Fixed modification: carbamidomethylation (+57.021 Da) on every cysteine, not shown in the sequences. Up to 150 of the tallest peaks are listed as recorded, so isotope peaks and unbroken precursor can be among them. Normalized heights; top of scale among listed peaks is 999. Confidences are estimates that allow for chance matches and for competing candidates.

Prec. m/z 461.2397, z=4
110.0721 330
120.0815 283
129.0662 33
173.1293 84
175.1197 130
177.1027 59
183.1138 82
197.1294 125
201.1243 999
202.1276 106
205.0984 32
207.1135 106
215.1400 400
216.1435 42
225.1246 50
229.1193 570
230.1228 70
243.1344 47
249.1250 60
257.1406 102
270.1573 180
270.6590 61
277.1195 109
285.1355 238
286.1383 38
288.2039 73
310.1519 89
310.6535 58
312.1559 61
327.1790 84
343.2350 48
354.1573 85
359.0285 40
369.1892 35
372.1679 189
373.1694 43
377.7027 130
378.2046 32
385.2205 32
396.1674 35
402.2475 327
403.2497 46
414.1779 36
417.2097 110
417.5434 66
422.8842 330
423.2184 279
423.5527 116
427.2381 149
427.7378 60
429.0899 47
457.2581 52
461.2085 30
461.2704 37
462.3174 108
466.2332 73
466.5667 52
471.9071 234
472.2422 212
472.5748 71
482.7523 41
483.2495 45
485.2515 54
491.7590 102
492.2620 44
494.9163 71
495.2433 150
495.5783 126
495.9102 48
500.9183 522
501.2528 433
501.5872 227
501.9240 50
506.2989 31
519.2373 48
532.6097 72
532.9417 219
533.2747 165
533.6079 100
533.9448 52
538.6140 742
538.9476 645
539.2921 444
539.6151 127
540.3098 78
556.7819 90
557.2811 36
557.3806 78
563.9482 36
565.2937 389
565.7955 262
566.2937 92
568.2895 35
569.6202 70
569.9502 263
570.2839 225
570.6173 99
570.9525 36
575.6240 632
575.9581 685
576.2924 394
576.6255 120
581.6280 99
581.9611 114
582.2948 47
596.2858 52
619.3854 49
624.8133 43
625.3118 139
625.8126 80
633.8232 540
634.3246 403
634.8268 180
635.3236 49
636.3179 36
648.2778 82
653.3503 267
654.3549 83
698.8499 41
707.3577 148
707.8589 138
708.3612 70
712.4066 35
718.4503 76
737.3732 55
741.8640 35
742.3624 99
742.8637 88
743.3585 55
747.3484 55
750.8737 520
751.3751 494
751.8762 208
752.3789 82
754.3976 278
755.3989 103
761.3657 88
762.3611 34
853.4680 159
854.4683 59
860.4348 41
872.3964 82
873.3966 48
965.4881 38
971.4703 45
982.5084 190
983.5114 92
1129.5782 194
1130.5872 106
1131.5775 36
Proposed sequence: VEISFHFEVTNHNIR
Chance of being right: 0.99
Alternatives: nothing close
Modifications: none
Chemical formula: C83H124N24O24
Calculated monoisotopic mass: 1840.9220 Da
Error: +4.2 ppm
Cleavages seen: 14 of 14
Measured neutral mass: 1840.930 Da
Order not shown by the fragments: none
Peak assignments: imm H = 110.0721, imm F = 120.0815, y(1) = 175.1197, a(2) = 201.1243, a(2)+i = 202.1276, int EI-CO = 215.1400, int EI-CO+i = 216.1435, int EI-H2O = 225.1246, b(2) = 229.1193, b(2)+i = 230.1228, int EI = 243.1344, int FE-CO = 249.1250, int FH-CO = 257.1406, y(4)(2+) = 270.1573, y(4)(2+)+i = 270.6590, int FE = 277.1195, int FH = 285.1355, int FH+i = 286.1383, y(2) = 288.2039, y(5)(2+) = 327.1790, int SFH-H2O = 354.1573, y(6)-NH3(2+) = 369.1892, int SFH = 372.1679, int SFH+i = 373.1694, y(6)(2+) = 377.7027, y(6)(2+)+i = 378.2046, y(3)-NH3 = 385.2205, int HFE-H2O = 396.1674, y(3) = 402.2475, y(3)+i = 403.2497, int HFE = 414.1779, y(10)(3+) = 422.8842, y(10)(3+)+i = 423.2184, y(10)(3+)+2i = 423.5527, y(7)(2+) = 427.2381, y(7)(2+)+i = 427.7378, y(11)(3+) = 471.9071, y(11)(3+)+i = 472.2422, y(11)(3+)+2i = 472.5748, y(8)-H2O(2+) = 482.7523, y(8)-NH3(2+) = 483.2495, int ISFH = 485.2515, y(8)(2+) = 491.7590, y(8)(2+)+i = 492.2620, b(8)(2+) = 495.2433, y(12)(3+) = 500.9183, y(12)(3+)+i = 501.2528, y(12)(3+)+2i = 501.5872, y(12)(3+)+3i = 501.9240, int SFHF = 519.2373, y(13)(3+) = 538.6140, y(13)(3+)+i = 538.9476, y(9)-NH3(2+) = 556.7819, y(9)-NH3(2+)+i = 557.2811, y(9)(2+) = 565.2937, y(9)(2+)+i = 565.7955, y(9)(2+)+2i = 566.2937, y(14)(3+) = 581.6280, y(14)(3+)+i = 581.9611, y(14)(3+)+2i = 582.2948, y(10)-H2O(2+) = 624.8133, y(10)-NH3(2+) = 625.3118, y(10)-NH3(2+)+i = 625.8126, y(10)(2+) = 633.8232, y(10)(2+)+i = 634.3246, y(10)(2+)+2i = 634.8268, y(10)(2+)+3i = 635.3236, y(5)-NH3 = 636.3179, y(5) = 653.3503, y(5)+i = 654.3549, y(11)-NH3(2+) = 698.8499, y(11)(2+) = 707.3577, y(11)(2+)+i = 707.8589, y(11)(2+)+2i = 708.3612, y(6)-NH3 = 737.3732, y(12)-H2O(2+) = 741.8640, y(12)-NH3(2+) = 742.3624, y(12)-NH3(2+)+i = 742.8637, y(12)-NH3(2+)+2i = 743.3585, y(12)(2+) = 750.8737, y(12)(2+)+i = 751.3751, y(12)(2+)+2i = 751.8762, y(12)(2+)+3i = 752.3789, y(6) = 754.3976, y(6)+i = 755.3989, y(7) = 853.4680, y(7)+i = 854.4683, b(7) = 860.4348, y(8)-NH3 = 965.4881, b(8)-H2O = 971.4703, y(8) = 982.5084, y(8)+i = 983.5114, y(9) = 1129.5782, y(9)+i = 1130.5872

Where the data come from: Source species: Homo sapiens. The digestion used trypsin. Peptide fragmentation: HCD.